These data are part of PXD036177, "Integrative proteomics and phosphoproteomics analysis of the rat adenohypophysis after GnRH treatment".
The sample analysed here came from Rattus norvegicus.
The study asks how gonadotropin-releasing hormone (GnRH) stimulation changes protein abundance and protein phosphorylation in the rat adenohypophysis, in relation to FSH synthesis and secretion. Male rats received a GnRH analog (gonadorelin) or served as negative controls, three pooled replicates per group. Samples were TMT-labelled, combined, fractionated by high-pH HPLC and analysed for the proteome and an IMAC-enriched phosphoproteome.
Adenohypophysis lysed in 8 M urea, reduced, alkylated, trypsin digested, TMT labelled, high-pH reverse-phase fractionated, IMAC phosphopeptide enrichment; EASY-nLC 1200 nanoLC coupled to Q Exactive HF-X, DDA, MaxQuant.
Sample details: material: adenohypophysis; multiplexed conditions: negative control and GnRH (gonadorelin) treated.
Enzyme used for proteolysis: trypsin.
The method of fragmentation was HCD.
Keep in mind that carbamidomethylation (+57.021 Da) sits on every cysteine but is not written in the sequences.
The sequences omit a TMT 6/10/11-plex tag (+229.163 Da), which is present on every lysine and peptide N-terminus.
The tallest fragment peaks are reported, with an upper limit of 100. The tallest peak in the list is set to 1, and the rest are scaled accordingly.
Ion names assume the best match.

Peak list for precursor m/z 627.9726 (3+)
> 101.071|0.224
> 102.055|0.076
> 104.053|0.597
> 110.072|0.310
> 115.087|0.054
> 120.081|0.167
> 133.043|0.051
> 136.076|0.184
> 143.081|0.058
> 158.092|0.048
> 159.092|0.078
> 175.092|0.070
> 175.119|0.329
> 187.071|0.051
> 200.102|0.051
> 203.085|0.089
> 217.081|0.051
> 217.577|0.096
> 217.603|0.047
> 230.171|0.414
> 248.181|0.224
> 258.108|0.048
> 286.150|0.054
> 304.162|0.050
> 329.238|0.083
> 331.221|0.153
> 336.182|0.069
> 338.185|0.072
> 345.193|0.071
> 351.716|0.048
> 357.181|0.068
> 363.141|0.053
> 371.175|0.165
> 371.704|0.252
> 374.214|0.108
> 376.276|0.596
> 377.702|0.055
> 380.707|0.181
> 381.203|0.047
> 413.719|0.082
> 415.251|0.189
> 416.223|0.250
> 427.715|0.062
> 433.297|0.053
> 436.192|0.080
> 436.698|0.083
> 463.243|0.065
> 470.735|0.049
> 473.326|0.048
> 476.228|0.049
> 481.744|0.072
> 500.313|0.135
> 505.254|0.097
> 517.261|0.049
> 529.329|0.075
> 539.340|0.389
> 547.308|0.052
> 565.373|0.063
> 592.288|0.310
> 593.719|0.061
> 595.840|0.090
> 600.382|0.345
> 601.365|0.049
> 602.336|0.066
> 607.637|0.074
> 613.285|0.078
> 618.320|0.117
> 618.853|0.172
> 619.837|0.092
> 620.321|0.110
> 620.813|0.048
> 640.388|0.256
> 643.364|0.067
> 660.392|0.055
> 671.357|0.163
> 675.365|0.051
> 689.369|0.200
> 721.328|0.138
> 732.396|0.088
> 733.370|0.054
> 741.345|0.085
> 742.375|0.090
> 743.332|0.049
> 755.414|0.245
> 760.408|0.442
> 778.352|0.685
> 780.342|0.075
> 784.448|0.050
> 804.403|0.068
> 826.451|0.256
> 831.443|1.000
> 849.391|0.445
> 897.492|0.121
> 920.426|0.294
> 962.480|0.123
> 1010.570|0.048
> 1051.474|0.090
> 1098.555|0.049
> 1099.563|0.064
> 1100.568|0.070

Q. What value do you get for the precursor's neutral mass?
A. With 1.00728 as the proton mass, (m/z − 1.00728) × 3 = 1880.896 Da.

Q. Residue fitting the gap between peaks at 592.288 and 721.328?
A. For a gap of 129.040, the match is glutamate (E), with residue mass 129.043.

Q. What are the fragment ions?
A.
- y1, 175.119
- y3, 374.214
- y4, 505.254
- y5, 592.288
- y6, 721.328
- y7, 778.352
- y8, 849.391
- y9, 920.426
- y10, 1051.474
- b1, 329.238
- b4, 602.336
- b5, 689.369
- b6, 760.408
- b7, 831.443
- b8, 962.480
- y1-NH3, 158.092
- y2-NH3, 286.150
- b5-H2O, 671.357
- AAG internal, 200.102
- AGE internal, 258.108
- Imm-Q, 101.071
- Imm-E, 102.055
- Imm-M, 104.053
- tag ion, 230.171

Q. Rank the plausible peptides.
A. VSEGSAAMAAGESMAQR (prob. 99%)

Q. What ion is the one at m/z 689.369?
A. Peak m/z 689.369 -> b5: the first 5 residues (VSEGS), charge 1+.

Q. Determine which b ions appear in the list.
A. b1, b4, b5, b6, b7 and b8.

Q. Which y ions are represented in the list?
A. y1, y3, y4, y5, y6, y7, y8, y9 and y10.

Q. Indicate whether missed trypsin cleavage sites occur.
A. None were missed.